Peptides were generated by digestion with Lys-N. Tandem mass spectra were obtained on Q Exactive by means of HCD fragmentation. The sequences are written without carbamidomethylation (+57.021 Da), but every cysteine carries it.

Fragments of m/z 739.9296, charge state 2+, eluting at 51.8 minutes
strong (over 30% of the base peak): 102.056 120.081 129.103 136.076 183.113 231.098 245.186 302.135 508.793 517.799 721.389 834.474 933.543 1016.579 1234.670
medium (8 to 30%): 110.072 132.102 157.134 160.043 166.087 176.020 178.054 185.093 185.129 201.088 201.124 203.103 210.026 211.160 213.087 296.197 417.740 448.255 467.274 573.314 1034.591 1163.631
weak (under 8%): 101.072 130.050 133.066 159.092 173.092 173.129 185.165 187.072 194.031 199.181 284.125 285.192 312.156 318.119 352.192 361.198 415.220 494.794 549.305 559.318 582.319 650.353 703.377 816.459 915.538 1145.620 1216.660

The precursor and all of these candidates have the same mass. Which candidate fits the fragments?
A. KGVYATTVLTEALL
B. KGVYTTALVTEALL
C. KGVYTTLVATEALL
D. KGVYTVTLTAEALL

It's B: KGVYTTALVTEALL.

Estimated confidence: very strong
Peak identities: imm E 102.056, y1+ 132.102, imm Y 136.076, int(AL-CO) 157.134, int(TA) 173.092, int(VT-CO) 173.129, int(VT-H2O) 183.113, int(TT-H2O) 185.093, int(AL) 185.129, int(EA) 201.088, int(VT) 201.124, int(TT) 203.103, int(TE-H2O) 213.087, int(TE) 231.098, y2+ 245.186, int(TEA-H2O) 284.125, b3+ 285.192, int(TEA) 302.135, b7-H2O++ 352.192, b7++ 361.198, int(TEAL) 415.220, b8++ 417.740, b4+ 448.255, b9++ 467.274, b10-H2O++ 508.793, b10++ 517.799, b5+ 549.305, b11-H2O++ 573.314, b11++ 582.319, b6+ 650.353, b7-H2O+ 703.377, b7+ 721.389, b8-H2O+ 816.459, b8+ 834.474, b9-H2O+ 915.538, b9+ 933.543, b10-H2O+ 1016.579, b10+ 1034.591, b11-H2O+ 1145.620, b11+ 1163.631, b12-H2O+ 1216.660, b12+ 1234.670